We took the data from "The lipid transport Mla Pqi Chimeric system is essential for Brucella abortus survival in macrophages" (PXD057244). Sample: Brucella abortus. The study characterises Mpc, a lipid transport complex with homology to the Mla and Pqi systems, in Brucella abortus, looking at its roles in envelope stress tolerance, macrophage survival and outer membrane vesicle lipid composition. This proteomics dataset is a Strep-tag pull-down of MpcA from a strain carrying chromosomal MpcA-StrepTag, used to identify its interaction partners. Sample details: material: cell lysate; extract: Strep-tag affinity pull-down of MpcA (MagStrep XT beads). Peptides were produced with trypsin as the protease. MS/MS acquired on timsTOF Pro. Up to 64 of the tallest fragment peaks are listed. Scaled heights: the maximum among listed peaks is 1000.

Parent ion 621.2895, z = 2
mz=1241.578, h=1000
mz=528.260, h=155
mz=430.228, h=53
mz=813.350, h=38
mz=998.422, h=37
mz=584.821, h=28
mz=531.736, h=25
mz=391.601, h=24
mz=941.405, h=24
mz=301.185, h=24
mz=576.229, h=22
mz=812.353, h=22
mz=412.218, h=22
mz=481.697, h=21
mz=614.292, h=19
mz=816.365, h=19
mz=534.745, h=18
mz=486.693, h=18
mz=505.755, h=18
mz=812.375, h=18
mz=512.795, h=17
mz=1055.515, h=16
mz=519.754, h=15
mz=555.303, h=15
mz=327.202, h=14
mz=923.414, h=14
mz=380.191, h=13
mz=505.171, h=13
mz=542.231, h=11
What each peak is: y3 301.185; y4 430.228; y10 1055.515; y10^2+ 528.260; b8 812.353; b9 941.405; b10 998.422; y4-H2O 412.218; y10-NH3^2+ 519.754; prec 1241.578
Suggested sequence: GEPAADRDEGPK (prob. 90%)
Monoisotopic mass: 1240.5684 Da
Mass error: -3.2 ppm
Share of listed intensity explained: 79%
Cleavages seen: 4 of 11
Species: Brucella abortus